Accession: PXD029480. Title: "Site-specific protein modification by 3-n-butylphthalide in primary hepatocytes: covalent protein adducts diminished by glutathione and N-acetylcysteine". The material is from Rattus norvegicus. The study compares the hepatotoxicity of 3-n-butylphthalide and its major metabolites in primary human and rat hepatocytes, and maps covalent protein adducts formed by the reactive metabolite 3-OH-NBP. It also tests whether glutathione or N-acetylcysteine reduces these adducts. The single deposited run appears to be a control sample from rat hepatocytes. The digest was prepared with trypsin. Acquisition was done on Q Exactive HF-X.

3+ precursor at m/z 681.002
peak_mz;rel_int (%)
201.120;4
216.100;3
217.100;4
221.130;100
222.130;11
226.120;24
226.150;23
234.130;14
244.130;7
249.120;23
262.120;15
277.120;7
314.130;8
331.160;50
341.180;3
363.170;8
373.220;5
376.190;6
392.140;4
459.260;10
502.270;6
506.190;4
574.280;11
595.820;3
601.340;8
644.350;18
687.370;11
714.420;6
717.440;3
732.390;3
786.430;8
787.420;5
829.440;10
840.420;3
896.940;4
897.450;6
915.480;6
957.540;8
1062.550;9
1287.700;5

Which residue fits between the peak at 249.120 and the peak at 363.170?
gap=114.050; residue=asparagine (N); residue mass=114.043

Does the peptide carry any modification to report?
Modifications to report: none.

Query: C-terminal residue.
Serine, written S.

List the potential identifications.
- TFNFEDPKFEVLDKPQS (99%)

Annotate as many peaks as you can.
331.160 is y3+; 459.260 is y4+; 574.280 is y5+; 687.370 is y6+; 786.430 is y7+; 915.480 is y8+; 1062.550 is y9+; 595.820 is y10++; 1287.700 is y11+; 644.350 is y11++; 896.940 is y15++; 249.120 is b2+; 363.170 is b3+; 216.100 is y2-H2O+; 314.130 is y3-NH3+; 897.450 is y8-H2O+; 221.130 is a2+; 226.120 is int(PQ); 244.130 is int(DK); 262.120 is int(FN); 277.120 is int(FE); 341.180 is int(DPK); 373.220 is int(PKF); 506.190 is int(NFED); 714.420 is int(PKFEVL)

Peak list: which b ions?
b2 and b3.

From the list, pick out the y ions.
y3, y4, y5, y6, y7, y8, y9, y10, y11 and y15.

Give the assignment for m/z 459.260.
The peak at m/z 459.260 is assigned to y4+, which represents the last 4 residues (KPQS), charge 1+.